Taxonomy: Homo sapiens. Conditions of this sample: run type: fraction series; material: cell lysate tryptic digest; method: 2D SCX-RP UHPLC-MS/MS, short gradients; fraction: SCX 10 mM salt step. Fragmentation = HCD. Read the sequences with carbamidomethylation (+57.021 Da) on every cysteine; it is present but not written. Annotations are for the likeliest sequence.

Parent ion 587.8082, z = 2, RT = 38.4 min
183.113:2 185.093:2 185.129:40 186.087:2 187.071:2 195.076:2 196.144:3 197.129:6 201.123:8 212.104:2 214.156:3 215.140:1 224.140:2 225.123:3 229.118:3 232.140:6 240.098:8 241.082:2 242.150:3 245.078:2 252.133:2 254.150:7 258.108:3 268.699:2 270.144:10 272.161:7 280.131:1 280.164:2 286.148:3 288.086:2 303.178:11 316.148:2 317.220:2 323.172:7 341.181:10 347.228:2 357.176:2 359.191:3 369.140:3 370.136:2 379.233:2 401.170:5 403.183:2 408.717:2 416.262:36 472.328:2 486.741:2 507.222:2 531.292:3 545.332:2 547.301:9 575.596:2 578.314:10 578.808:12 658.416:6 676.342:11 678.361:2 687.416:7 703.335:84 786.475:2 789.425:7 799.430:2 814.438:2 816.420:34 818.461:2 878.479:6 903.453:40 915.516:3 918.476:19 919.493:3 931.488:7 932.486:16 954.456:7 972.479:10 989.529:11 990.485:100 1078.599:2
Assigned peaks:
232.140 y2 +GR
303.178 y3 +A
416.262 y4 +L
531.292 y5 +D
703.335 y7 +DG
816.420 y8 +L
408.717 y8^2
903.453 y9 +S
990.485 y10 +S
185.129 b2 +AL
272.161 b3 +S
359.191 b4 +S
286.148 y3-17
972.479 y10-18
486.741 y10-18^2
254.150 b3-18
341.181 b4-18
578.808 precursor-18^2
183.113 int. LS-18
201.123 int. LS
229.118 int. LD
242.150 int. LAG
316.148 int. SLD
357.176 int. GDLA
401.170 int. LDGD
403.183 int. SSLD
Putative IDs:
- ALSSLDGDLAGR (confidence 0.99)
PTMs: none; Precursor mass error: +2.5 ppm; Intensity explained: 66%; Cleavages seen: 8 of 11; Species: Homo sapiens; Precursor neutral mass: 1173.602 Da; Order not fixed by the main ion series: A1-L2, D6-G7, G11-R12